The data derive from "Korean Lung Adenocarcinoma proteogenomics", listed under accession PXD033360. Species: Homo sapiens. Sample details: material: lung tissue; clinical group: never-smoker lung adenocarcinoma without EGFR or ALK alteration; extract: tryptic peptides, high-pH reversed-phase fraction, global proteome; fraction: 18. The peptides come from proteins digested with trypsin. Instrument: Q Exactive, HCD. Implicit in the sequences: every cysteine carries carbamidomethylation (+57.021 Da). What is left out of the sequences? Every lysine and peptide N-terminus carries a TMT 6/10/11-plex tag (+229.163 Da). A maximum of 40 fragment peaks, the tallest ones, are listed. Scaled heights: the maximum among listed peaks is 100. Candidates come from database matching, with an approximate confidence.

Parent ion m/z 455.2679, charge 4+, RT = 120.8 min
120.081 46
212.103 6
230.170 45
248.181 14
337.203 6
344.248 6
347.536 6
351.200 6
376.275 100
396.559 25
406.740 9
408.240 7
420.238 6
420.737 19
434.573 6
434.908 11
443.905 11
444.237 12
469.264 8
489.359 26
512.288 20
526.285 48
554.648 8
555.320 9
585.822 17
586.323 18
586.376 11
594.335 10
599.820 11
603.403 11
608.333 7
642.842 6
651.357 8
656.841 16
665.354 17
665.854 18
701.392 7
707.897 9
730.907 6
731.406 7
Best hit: RWERPNFNIK, 90%
Modified residues: only the fixed ones | Bond coverage: 4 of 9 | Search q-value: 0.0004 | Source protein: Large ribosomal subunit protein bL19m (MRPL19, P49406) | Organism: Homo sapiens | Observed mass: 1817.042 Da | Order not shown by the fragments: R1-E3, R4-F7
Fragment matches:
| m/z | ion |
|---|---|
| 120.081 | immonium F |
| 212.103 | int(PN) |
| 230.170 | tag ion |
| 351.200 | b3++ |
| 376.275 | y1+ |
| 420.737 | b4-NH3++ |
| 443.905 | b8+++ |
| 444.237 | b8+++ iso1 |
| 469.264 | b5-NH3++ |
| 489.359 | y2+ |
| 526.285 | b6-NH3++ |
| 555.320 | b2-NH3+ |
| 586.376 | y3-NH3+ |
| 599.820 | b7-NH3++ |
| 603.403 | y3+ |
| 608.333 | b7++ |
| 656.841 | b8-NH3++ |
| 665.354 | b8++ |
| 665.854 | b8++ iso1 |
| 701.392 | b3+ |
| 707.897 | y9-H2O++ |